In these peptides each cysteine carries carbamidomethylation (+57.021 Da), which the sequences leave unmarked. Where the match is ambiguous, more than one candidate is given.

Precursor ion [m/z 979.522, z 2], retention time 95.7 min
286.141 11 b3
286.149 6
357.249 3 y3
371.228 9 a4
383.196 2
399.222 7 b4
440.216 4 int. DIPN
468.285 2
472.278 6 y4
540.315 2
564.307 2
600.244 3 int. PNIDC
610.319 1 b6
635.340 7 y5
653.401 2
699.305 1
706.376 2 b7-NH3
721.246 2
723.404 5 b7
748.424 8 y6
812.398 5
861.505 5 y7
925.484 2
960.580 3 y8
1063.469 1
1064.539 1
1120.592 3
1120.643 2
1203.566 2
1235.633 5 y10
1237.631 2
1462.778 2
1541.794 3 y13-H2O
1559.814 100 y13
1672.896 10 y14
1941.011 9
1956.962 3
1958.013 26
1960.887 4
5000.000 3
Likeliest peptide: GIDIPNIDCVILYDLPK
ID confidence: 99%
Alternative assignments: none
Modifications: only the fixed ones; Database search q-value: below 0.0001

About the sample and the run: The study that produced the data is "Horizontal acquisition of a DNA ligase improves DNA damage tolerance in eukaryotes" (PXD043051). Organism(s): Adineta vaga. Experimental condition: material: whole animal soluble protein extract. Cleavage enzyme: trypsin. The instrument used was timsTOF Pro.